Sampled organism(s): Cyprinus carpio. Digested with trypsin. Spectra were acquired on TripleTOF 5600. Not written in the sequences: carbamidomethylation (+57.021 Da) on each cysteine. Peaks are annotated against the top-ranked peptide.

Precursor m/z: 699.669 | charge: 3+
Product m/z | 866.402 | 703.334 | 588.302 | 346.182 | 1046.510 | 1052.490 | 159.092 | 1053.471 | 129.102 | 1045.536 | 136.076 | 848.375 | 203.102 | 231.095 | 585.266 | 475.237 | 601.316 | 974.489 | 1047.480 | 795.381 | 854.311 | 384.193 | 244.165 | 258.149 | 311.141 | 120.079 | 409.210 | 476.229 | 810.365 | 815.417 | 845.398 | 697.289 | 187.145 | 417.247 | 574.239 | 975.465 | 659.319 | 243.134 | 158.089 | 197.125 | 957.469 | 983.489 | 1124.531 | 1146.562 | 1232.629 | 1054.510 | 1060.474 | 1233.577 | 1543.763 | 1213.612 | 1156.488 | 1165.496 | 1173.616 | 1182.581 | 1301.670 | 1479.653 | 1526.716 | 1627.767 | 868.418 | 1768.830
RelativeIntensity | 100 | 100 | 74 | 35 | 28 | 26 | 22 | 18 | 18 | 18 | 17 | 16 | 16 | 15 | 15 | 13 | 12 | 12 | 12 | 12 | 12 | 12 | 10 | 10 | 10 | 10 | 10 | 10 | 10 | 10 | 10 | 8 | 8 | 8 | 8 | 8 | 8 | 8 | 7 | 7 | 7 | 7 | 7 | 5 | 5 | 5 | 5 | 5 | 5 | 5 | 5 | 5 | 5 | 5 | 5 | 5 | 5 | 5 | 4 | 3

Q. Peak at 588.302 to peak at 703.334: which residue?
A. Peak-to-peak difference 115.032; matches aspartate (D), residue mass 115.027.

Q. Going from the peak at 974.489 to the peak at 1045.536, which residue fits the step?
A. The two peaks differ by 71.047; this matches alanine (A), residue mass 71.037.

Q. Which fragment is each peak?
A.
| m/z | ion |
|---|---|
| 866.40 | y7 |
| 703.33 | y6 |
| 588.30 | y5 |
| 346.18 | y3 |
| 1052.49 | y8 |
| 159.09 | imm. W |
| 1045.54 | b9 |
| 136.08 | imm. Y |
| 848.38 | y7-H2O |
| 203.10 | a2 |
| 231.10 | b2 |
| 601.32 | b5 |
| 974.49 | b8 |
| 120.08 | imm. F |
| 243.13 | internal-EI |
| 957.47 | b8-NH3 |
| 1213.61 | b10-H2O |
| 1479.65 | y12-NH3 |
| 868.42 | y14-H2O 2+ |

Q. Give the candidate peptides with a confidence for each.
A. TEIKEPFEAWYDLEGNR, 99%

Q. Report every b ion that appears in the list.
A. b2, b5, b8 and b9.

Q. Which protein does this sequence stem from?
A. Uncharacterized protein (A0A8C1UTX0), residues 122 to 138 (other genes whose proteins hold it: 5).

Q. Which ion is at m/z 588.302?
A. The ion at m/z 588.302 is y5, corresponding to the last 5 residues (LEGNR), charge 1+.